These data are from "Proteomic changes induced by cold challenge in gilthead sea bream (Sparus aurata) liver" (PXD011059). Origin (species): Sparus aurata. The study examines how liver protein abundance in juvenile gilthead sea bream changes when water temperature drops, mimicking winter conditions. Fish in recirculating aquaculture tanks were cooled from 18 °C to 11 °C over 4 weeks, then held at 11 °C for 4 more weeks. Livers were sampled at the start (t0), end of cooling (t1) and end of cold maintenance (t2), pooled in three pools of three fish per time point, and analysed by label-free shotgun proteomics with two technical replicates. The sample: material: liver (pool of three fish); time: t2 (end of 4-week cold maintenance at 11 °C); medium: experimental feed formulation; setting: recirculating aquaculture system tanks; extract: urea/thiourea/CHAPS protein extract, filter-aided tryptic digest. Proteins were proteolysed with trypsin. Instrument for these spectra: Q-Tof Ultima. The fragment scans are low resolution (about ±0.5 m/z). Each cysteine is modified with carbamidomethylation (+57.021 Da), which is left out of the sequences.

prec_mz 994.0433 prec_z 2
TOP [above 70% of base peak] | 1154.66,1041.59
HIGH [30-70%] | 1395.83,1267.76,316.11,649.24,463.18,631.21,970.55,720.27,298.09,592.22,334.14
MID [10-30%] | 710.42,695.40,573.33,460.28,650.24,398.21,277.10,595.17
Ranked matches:
* [Formyl]-GTEFEGAIIALFHLLATR	90%
Elemental formula: C92H143N23O26; Monoisotopic mass: 1986.0575 Da; Precursor mass error: +7.3 ppm; Share of listed intensity explained: 86%; Backbone bonds with an ion: 11 of 17; Protein's organism: Sparus aurata; Precursor neutral mass: 1986.072 Da
Assigned peaks: 460.28 (y4), 573.33 (y5), 710.42 (y6), 970.55 (y8), 1041.59 (y9), 1154.66 (y10), 1267.76 (y11), 1395.83 (y13), 316.11 (b3), 463.18 (b4), 592.22 (b5), 649.24 (b6), 720.27 (b7), 298.09 (b3-H2O), 631.21 (b6-H2O), 650.24 (b6 isotope)